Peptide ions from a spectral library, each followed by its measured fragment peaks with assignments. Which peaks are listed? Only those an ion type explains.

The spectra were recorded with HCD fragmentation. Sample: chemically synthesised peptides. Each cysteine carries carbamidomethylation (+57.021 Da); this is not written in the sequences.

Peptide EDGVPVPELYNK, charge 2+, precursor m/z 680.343
(959.519 100) y8
(401.166 35) b4
(373.172 23) a4
(763.399 17) y6
(302.098 16) b3
(480.264 13) y8++
(383.156 8) b4-H2O
(597.288 4) b6
(579.276 3) b6-H2O
(169.134 2) int VP-CO
(245.077 2) b2
(197.128 2) int VP
(284.087 2) b3-H2O
(1115.599 2) y10
(671.342 2) prec-H2O++
(129.102 1) y1-H2O
(862.467 1) y7
(147.113 1) y1
(424.222 1) y3
Certainty: 0.99